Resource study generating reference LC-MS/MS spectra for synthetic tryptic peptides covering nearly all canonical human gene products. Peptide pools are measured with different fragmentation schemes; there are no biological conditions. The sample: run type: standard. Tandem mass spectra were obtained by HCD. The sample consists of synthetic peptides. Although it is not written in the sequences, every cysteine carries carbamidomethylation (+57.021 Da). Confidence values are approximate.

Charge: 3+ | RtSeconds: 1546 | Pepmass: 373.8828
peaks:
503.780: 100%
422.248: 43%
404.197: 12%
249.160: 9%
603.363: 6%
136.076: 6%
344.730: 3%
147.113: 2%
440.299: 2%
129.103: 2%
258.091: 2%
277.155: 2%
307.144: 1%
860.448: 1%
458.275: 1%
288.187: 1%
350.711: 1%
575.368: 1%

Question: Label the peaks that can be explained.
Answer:
m/z 147.113: y1+
m/z 307.144: y2+
m/z 404.197: y3+
m/z 422.248: y7++
m/z 503.780: y8++
m/z 277.155: b2+
m/z 603.363: b5+
m/z 129.103: y1-H2O+
m/z 249.160: a2+
m/z 575.368: a5+
m/z 258.091: int(PC)
m/z 440.299: int(GRII)
m/z 136.076: immonium Y

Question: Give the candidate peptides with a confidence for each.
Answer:
  IYGRIIPCK | 0.99

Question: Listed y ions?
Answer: y1, y2, y3, y7 and y8.

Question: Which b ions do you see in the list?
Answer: b2 and b5.

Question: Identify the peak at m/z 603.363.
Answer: The ion b5+ gives the peak at m/z 603.363; it corresponds to the first 5 residues (IYGRI), charge 1+.